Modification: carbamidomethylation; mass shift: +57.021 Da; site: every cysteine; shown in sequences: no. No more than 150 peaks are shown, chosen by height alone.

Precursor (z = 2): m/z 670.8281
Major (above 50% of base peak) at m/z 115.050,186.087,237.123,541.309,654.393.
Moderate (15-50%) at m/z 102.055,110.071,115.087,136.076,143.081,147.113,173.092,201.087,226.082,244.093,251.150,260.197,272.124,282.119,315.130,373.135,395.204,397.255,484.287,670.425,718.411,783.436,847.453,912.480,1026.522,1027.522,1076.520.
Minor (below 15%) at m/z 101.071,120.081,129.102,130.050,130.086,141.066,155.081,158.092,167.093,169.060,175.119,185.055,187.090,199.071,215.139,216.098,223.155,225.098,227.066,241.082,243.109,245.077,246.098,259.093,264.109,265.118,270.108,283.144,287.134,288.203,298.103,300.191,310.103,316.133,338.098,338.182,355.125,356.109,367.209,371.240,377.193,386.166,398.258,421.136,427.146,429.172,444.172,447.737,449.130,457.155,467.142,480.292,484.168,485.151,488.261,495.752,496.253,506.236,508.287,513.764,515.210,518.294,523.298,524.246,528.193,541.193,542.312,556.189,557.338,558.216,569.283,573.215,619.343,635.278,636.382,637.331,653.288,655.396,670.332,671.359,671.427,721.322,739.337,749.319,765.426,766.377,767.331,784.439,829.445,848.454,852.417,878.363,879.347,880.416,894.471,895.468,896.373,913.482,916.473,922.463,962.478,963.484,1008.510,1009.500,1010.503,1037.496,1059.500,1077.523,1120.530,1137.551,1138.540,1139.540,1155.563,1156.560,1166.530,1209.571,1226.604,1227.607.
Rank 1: [Carbamyl]-AAENEEIGSHIK
Match probability: 99%
Not ruled out: none close
Chemical formula: C55H89N17O22
Theoretical neutral mass: 1339.6368 Da
Matched intensity: 64%
Precursor neutral mass: 1339.642 Da
Explained peaks:
147.113 y1
260.197 y2
397.255 y3
484.287 y4
541.309 y5
654.393 y6
783.436 y7
912.480 y8
1026.522 y9
513.764 y9++
1155.563 y10
1226.604 y11
115.050 b1
186.087 b2
315.130 b3
429.172 b4
558.216 b5
129.102 y1-H2O
130.086 y1-NH3
523.298 y5-H2O
636.382 y6-H2O
765.426 y7-H2O
894.471 y8-H2O
447.737 y8-H2O++
1008.510 y9-H2O
1009.500 y9-NH3
1137.551 y10-H2O
1138.540 y10-NH3
569.283 y10-H2O++
1209.571 y11-NH3
541.193 b5-NH3
158.092 a2
287.134 a3
173.092 internal-AE-CO
201.087 internal-AE
216.098 internal-EN-CO
223.155 internal-HI-CO
225.098 internal-SH
226.082 internal-EN-H2O
241.082 internal-EE-H2O
244.093 internal-EN
251.150 internal-HI
259.093 internal-EE
264.109 internal-GSH-H2O
282.119 internal-GSH
338.182 internal-SHI
355.125 internal-ENE-H2O
373.135 internal-ENE
395.204 internal-IGSH
444.172 internal-AENE
102.055 immonium E
110.071 immonium H
187.090 b2 iso1
316.133 b3 iso1
398.258 y3 iso1
542.312 y5 iso1
655.396 y6 iso1
784.439 y7 iso1
895.468 y8-H2O iso1
913.482 y8 iso1
1010.503 y9-NH3 iso1
1027.522 y9 iso1
1139.540 y10-NH3 iso1
1156.560 y10 iso1
1227.607 y11 iso1

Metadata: In terms of species, the sample is from Homo sapiens. Dissociation method: HCD.